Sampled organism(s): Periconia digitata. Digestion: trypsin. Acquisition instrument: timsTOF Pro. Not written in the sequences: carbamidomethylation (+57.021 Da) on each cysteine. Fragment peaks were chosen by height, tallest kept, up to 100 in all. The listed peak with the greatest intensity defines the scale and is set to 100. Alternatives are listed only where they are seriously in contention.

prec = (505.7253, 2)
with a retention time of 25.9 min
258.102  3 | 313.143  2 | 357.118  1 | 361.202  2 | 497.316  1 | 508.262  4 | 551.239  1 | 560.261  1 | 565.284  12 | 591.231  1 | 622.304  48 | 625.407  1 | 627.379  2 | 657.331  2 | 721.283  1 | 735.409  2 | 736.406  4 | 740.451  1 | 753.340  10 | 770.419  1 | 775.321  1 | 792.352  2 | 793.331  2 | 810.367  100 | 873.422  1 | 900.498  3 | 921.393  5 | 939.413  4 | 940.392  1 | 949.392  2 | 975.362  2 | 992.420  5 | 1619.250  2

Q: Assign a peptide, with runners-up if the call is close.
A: AEGMGGFWR - 99%

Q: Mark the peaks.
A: 810.37: y7, 622.30: y5, 565.28: y4, 753.34: y6, 921.39: y8-H2O, 508.26: y3, 939.41: y8, 793.33: y7-NH3